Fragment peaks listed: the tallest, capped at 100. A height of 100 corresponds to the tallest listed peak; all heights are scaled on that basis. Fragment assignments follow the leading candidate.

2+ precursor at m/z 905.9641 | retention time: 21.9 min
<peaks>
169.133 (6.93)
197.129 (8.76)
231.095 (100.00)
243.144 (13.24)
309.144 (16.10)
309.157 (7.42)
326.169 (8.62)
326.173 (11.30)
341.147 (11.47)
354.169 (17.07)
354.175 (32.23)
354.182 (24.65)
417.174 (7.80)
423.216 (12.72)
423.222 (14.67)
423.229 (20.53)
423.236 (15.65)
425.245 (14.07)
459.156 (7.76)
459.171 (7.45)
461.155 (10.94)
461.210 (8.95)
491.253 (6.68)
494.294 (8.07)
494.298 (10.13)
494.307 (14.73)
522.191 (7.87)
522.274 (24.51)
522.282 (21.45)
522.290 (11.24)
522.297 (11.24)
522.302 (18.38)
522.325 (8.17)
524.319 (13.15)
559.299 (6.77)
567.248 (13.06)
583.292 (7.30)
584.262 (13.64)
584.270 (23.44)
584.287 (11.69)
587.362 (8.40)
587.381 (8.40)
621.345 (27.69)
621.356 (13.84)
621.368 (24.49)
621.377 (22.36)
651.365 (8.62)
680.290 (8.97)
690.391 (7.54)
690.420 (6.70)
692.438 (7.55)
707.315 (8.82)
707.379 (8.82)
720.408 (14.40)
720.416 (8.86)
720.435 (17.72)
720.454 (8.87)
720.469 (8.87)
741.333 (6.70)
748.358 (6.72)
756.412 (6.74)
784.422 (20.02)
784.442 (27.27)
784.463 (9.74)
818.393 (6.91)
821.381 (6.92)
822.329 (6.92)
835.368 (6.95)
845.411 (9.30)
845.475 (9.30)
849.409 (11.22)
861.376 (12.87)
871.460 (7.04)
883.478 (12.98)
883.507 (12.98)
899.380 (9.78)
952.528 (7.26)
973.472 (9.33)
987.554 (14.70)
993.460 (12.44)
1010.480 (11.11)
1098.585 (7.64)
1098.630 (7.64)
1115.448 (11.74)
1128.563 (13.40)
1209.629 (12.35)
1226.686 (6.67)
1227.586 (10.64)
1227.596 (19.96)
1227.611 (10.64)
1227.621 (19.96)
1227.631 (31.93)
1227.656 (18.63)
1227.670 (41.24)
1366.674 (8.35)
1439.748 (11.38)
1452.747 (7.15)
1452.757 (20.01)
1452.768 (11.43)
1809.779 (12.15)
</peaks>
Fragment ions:
y2+: 231.095
y6+: 584.270
b2+: 197.129
b5+: 522.290
b6+: 621.356
b7+: 720.435
b8+: 883.478
b10+: 1098.585
b11+: 1227.621
b14+: 1452.747
y3-H2O+: 341.147
y6-NH3+: 567.248
b9-H2O+: 952.528
b11-H2O+: 1209.629
a2+: 169.133
a5+: 494.298
a7+: 692.438
internal PVE: 326.169
internal PGAQ: 354.175
internal PPVE: 423.222
internal EVVY: 491.253
What it could be:
* VPPVEVVYSQEPGAQPD (90%)
Modified residues: none
Chemical formula: C81H123N19O28
Mass error: +19.4 ppm
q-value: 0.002
Neutral mass: 1809.914 Da
Order not shown by the fragments: V1-P2, P3-E5, S9-Q10, P12-A14, P16-D17

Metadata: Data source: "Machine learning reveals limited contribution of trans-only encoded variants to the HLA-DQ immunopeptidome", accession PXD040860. The biological material was derived from Homo sapiens. Conditions of this sample: run type: fraction series; strain: IHW09023; material: HLA-homozygous B lymphoblastoid cells; medium: RPMI with 15% fetal bovine serum and sodium pyruvate; extract: HLA-DQ-bound peptides (SPVL3 antibody affinity eluate); fraction: RP-HPLC fraction 20. Take into account that no protease digestion was applied to these peptides. For these measurements the instrument was TripleTOF 5600.